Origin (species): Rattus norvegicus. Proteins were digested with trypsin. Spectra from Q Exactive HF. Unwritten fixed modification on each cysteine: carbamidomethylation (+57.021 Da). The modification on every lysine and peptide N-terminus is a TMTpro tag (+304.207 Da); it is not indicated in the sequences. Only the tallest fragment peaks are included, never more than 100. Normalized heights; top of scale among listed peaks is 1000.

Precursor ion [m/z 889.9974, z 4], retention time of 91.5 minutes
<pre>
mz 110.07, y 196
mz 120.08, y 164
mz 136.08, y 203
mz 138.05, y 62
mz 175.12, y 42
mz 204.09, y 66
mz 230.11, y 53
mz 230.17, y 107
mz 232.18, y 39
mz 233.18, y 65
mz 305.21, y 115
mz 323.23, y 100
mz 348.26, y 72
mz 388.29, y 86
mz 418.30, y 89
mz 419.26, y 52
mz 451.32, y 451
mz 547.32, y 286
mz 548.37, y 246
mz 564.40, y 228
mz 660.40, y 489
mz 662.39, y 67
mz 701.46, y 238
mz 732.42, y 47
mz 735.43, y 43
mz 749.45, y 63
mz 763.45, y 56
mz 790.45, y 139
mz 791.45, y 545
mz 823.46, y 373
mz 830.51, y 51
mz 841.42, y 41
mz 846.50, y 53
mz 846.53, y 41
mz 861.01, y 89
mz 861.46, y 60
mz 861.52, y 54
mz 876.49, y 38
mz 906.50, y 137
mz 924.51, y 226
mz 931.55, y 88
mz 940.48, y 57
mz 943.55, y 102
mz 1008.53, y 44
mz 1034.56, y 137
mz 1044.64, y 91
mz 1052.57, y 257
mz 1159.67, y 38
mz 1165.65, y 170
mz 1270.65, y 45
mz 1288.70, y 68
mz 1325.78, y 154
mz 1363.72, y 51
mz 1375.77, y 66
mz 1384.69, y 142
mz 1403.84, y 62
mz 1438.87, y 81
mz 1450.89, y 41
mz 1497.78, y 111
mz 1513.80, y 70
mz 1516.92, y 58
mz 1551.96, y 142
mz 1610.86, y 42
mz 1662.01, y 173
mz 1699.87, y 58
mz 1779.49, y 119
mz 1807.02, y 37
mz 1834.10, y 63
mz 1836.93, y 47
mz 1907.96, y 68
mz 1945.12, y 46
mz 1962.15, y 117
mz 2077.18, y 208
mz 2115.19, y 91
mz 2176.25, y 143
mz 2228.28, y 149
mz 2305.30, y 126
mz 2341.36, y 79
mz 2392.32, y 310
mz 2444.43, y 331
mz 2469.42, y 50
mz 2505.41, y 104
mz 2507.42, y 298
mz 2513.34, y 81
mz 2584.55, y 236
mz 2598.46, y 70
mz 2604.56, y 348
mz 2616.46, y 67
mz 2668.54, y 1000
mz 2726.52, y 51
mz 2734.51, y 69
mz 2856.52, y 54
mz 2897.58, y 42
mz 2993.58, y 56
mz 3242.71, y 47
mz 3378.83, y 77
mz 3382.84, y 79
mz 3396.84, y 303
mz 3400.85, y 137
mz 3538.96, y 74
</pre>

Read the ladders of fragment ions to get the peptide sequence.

The precursor ion at m/z 889.9974 carries charge 4+, so its neutral mass is 3555.960 Da.

Starting from water plus a proton (19.018), the y series reads from the C-terminus:
y1 451.32: +432.30 = K(+304.21)
y2 564.40: +113.08 = L/I
y3 701.46: +137.06 = H
y4 830.51: +129.05 = E
y5 931.55: +101.04 = T
y6 1044.64: +113.09 = L/I
y7 1159.67: +115.03 = D
y8 1288.70: +129.03 = E
y10 1834.10: +545.40 = possibly K(+304.21) + L/I
y11 1962.15: +128.05 = Q
y12 2077.18: +115.03 = D
y13 2176.25: +99.07 = V
y14 2305.30: +129.05 = E
y15 2392.32: +87.02 = S
y16 2505.41: +113.09 = L/I
y18 2734.51: +229.10 = possibly Q + T
y19 2897.58: +163.07 = Y
How far from the last y ion to MH+? 659.39 = unidentified residues

b-ion ladder, read starting at the N-terminus, from a single proton (1.007):
b1 419.26: +418.25 = N with the terminal +304.21
b2 547.32: +128.06 = Q
b3 660.40: +113.08 = L/I
b4 823.46: +163.06 = Y
b5 924.51: +101.05 = T
b6 1052.57: +128.06 = Q
b7 1165.65: +113.08 = L/I
b(n) 2513.34: +1347.69 = unidentified residues
b(n) 2856.52: +343.18 = unidentified residues
b(n) 2993.58: +137.06 = H
What is left from the last b ion to MH+ less water: 545.38 = possibly K(+304.21) + L/I

Putting the steps together: NQLYTQLSEVDQ[545.40]EDLTEHLK. This is not a full sequence. Leu and Ile weigh the same, so both are written L.

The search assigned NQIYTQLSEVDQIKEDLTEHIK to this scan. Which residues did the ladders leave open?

545.40 = IK(+304.21) (calculated 545.386)
The whole peptide comes to 3555.961 Da, against 3555.960 measured.

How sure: near certain, 99%
Peak annotations:
- b3, 660.40
- y1, 451.32
- b4, 823.46
- y15, 2392.32
- b2, 547.32
- b6, 1052.57
- y3, 701.46
- y2, 564.40
- b5, 924.51
- y12, 2077.18
- immonium Y, 136.08
- immonium H, 110.07
- b7, 1165.65
- y13, 2176.25
- b6-H2O, 1034.56
- b5-H2O, 906.50
- y14, 2305.30
- y11, 1962.15
- intact tag, 305.21
- y16, 2505.41
- y6, 1044.64
- y9++, 861.01
- y5, 931.55
- b16, 2513.34
- y18, 2734.51
- y8, 1288.70
- y17-NH3, 2616.46
- y10, 1834.10
- b20, 2993.58
- b19, 2856.52
- int TQ, 230.11
- b1, 419.26
- b9-H2O, 1363.72
- y4, 830.51
- y11-NH3, 1945.12
- y19, 2897.58
- y7, 1159.67